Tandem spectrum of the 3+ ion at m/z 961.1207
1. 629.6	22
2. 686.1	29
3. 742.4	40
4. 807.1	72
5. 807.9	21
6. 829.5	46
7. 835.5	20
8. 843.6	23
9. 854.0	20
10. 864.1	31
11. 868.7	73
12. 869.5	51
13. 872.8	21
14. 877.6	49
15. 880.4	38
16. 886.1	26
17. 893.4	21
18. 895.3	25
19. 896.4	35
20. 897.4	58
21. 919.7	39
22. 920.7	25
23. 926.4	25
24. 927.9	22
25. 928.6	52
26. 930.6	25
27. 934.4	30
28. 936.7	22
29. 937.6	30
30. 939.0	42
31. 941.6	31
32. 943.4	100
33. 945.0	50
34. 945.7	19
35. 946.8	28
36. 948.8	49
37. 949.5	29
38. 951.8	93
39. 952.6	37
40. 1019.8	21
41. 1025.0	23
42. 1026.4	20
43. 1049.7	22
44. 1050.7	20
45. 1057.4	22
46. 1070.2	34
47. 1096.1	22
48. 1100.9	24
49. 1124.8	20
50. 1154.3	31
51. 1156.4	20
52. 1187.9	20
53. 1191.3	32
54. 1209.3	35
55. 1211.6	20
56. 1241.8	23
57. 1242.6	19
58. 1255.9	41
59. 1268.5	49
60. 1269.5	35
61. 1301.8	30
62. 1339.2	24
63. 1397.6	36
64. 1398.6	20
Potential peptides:
  LEKEIETYHNLLEGGQEDFESSGAGK isolated at M+1 [probable]
Molecular formula: C124H190N32O47; Monoisotopic mass: 2879.3461 Da; Intensity explained: 35%; Bond coverage: 13 of 25; Protein's organism: Homo sapiens; Observed mass: 2880.340 Da (M+1 peak); Residues whose order the peaks leave open: L1-K3, I5-E6, Y8-N10, D18-A24, G25-K26
Interpreted peaks:
807.1 b13++
897.4 y9
1268.5 y13
1255.9 y23++
742.4 b6
880.4 y24+++ or y9-NH3
1397.6 y14
1269.5 y13 isotope
1070.2 y20++
1191.3 y22++
864.1 b15++
1154.3 y11
686.1 b11++
1339.2 b24++
843.6 b7
629.6 b10++
927.9 b16++
1019.8 y19++
893.4 b24+++
1026.4 y10
1211.6 y12
1398.6 y14 isotope
835.5 b14++

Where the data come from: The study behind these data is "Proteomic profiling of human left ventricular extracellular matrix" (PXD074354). The sample was prepared from Homo sapiens. Enzyme used for proteolysis: trypsin. Tandem mass spectra were obtained on LTQ Orbitrap by means of CID fragmentation. Fragments were measured at unit resolution, so match them within 0.5 m/z.